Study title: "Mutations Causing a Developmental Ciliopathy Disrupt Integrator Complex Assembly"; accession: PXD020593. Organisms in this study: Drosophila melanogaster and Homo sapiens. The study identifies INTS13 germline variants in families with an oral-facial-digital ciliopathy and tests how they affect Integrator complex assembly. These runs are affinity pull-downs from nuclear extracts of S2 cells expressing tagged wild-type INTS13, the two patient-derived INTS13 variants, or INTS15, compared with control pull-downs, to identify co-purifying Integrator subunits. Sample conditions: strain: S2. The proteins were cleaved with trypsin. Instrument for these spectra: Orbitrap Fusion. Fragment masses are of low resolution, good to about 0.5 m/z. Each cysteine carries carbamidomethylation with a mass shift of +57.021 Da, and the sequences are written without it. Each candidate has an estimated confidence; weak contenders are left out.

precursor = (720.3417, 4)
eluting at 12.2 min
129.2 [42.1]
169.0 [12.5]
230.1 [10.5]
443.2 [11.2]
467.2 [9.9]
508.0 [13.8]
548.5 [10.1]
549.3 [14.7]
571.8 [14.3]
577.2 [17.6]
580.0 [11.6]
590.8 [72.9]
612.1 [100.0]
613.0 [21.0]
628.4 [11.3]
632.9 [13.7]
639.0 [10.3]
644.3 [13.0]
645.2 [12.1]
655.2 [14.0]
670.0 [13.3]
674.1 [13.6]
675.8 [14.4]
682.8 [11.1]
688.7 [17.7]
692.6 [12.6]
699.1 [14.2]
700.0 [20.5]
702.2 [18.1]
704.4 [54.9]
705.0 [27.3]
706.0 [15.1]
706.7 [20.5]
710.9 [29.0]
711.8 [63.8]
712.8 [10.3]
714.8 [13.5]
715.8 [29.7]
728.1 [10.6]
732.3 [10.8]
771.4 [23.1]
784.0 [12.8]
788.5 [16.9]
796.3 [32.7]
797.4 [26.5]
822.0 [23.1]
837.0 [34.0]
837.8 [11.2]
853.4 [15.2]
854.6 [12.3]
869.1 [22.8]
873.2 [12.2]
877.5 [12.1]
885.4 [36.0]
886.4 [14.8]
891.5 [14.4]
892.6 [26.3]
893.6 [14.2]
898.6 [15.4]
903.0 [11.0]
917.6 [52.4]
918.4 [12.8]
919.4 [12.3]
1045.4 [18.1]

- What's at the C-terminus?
  Arginine [R].

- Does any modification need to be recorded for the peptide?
  Yes. To report: oxidation on M17 and oxidation on M19.

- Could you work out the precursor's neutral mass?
  2877.338 Da, where the mass equals 4 times (m/z − 1.00728).

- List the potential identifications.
  ANTKDEEEKPPVVETDM(ox)PM(ox)KESVSR (secure)

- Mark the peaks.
  169.0 → b2-NH3
571.8 → b10++
577.2 → y5
612.1 → y16+++
670.0 → b12++
784.0 → b14++ or y20+++
788.5 → b7
869.1 → y15++
898.6 → y23+++
917.6 → y16++
1045.4 → b9

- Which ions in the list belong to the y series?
  y5, y15, y16 and y23.

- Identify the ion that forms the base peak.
  m/z 612.1 = y16+++; the last 16 residues (PPVVETDMPMKESVSR), charge 3+.